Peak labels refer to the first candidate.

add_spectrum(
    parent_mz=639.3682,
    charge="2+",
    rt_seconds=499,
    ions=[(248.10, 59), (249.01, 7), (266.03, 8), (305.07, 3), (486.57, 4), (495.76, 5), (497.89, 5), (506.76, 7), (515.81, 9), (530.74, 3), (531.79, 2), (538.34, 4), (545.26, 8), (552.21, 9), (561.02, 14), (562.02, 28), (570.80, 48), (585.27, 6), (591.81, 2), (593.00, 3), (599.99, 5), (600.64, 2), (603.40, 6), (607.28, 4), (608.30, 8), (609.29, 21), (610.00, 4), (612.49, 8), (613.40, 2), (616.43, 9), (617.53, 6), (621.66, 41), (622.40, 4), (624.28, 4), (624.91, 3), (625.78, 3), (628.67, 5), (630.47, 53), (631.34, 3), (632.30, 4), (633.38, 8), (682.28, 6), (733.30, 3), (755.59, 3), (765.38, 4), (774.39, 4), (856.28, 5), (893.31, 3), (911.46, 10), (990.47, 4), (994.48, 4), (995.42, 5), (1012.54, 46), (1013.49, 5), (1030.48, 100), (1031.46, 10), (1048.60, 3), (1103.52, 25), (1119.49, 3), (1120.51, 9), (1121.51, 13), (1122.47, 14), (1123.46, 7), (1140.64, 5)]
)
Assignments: y5 at 545.26, y6 +H at 682.28, y8 +QT at 911.46, b4 at 733.30, b7 +GSL at 990.47, b8 +L at 1103.52, b8^2+ at 552.21, y7-H2O at 765.38, prec-H2O^2+ at 630.47
Leading candidate: [TMT6plex]-HQTHGSLLR
Probability: 90%
Could also be: -
Calculated monoisotopic mass: 1276.7203 Da
Explained intensity: 17%
Bond coverage: 5 of 8
Protein match: Basement membrane-specific heparan sulfate proteoglycan core protein (HSPG2, P98160)
Species: Homo sapiens

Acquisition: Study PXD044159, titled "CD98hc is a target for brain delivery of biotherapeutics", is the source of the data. Material from Homo sapiens was analysed. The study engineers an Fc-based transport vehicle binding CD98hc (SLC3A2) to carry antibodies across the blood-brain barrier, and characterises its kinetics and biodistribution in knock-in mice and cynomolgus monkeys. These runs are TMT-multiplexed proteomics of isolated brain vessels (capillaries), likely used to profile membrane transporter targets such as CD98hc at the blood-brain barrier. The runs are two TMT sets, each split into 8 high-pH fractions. Protease for the digest: trypsin. Measured on Orbitrap Fusion (CID). MS2 resolution: low (0.5 m/z tolerance).